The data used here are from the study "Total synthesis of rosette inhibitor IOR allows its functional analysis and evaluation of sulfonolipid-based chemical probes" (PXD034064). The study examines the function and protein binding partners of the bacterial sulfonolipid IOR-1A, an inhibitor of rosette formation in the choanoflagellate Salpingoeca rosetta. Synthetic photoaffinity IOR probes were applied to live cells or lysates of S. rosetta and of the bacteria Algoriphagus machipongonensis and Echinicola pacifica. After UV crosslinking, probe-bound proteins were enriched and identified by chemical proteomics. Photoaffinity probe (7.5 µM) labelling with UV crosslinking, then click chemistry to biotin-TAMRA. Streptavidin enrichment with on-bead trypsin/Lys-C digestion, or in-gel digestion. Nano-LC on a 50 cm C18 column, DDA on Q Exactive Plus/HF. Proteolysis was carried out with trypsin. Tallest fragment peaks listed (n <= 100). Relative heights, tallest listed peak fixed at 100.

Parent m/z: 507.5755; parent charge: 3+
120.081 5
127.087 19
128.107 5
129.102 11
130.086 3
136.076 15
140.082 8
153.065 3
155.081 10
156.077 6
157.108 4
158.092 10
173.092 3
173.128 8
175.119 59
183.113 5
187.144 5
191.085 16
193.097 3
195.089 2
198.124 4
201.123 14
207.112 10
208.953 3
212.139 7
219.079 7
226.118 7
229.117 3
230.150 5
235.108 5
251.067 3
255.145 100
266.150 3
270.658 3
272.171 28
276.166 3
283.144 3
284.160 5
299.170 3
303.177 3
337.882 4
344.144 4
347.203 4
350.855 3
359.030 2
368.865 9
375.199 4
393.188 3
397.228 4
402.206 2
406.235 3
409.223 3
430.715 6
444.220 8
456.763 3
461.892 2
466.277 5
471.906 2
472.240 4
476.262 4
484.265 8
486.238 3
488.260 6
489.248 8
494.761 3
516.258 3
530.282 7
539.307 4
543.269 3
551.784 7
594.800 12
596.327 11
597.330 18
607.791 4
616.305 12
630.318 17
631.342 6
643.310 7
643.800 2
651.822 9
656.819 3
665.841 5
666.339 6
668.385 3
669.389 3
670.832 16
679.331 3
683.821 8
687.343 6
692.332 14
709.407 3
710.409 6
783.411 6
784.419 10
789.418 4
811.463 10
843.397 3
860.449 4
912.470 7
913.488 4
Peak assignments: 175.119: y1; 375.199: y3; 430.715: y7^2; 551.784: y9^2; 616.305: y10^2; 651.822: y11^2; 687.343: y12^2; 219.079: b2; 157.108: y1-H2O; 158.092: y1-NH3; 843.397: y7-NH3; 543.269: y9-NH3^2; 607.791: y10-NH3^2; 643.310: y11-NH3^2; 155.081: b2-CH4SO; 226.118: b3-CH4SO; 191.085: a2
Proposed sequence: M[Oxidation]AAEAK[Carbamyl]AREEAER
Conf.: medium
Precursor neutral mass: 1519.705 Da